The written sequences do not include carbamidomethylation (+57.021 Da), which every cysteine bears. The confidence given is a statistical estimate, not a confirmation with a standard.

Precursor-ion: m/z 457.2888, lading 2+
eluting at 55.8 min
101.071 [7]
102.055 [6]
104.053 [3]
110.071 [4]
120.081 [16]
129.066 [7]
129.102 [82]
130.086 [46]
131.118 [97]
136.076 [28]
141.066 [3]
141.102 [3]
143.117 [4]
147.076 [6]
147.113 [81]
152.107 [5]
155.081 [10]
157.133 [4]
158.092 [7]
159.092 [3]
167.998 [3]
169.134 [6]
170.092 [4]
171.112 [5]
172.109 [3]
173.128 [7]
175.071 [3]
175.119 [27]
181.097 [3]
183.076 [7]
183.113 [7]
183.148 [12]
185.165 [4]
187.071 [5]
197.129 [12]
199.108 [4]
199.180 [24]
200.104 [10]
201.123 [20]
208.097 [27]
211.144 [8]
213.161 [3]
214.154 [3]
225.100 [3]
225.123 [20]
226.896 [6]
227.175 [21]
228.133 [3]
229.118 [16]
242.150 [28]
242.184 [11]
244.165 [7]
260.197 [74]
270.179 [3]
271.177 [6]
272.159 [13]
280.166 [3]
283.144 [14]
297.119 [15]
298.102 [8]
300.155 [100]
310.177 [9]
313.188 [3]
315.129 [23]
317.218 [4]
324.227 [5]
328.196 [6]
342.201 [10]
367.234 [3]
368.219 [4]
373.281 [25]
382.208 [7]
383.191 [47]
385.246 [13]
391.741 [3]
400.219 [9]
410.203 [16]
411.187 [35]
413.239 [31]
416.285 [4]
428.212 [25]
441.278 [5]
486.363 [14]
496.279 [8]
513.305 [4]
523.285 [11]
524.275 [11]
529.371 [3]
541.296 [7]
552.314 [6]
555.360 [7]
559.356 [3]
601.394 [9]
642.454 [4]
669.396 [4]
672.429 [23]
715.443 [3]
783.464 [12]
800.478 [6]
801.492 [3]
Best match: LQADIILK (very high)
Theoretical neutral mass: 912.5644 Da; Share of listed intensity explained: 52%; Bond coverage: 7 of 7; Measured neutral mass: 912.563 Da; Order not fixed by the main ion series: none
Explained peaks:
ion	m/z
imm(Q)	101.071
y1-H2O	129.102
y1-NH3	130.086
y1	147.113
a2	214.154
b2-NH3	225.123
b2	242.150
y2-H2O	242.184
y2	260.197
int(ADI)	300.155
b3	313.188
int(QAD)	315.129
int(DII)	342.201
y3	373.281
y7-H2O++	391.741
a4	400.219
b4-H2O	410.203
b4-NH3	411.187
int(ADII)	413.239
b4	428.212
y4	486.363
a5	513.305
b5-H2O	523.285
b5-NH3	524.275
b5	541.296
y5	601.394
y6	672.429
y7-NH3	783.464
y7	800.478

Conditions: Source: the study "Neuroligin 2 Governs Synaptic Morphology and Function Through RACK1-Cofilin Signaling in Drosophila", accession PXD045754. The sample material stems from Drosophila melanogaster. Pull-down of protein complexes from Drosophila adult head lysates with GFP-Trap agarose or GST antibody plus Protein A/G agarose; trypsin digestion; LC-MS/MS on Q Exactive; searched against UniProt Drosophila proteins. Sample conditions: extract: affinity pull-down. Proteins were cut into peptides with trypsin. Spectra were acquired by HCD fragmentation; the instrument was Q Exactive.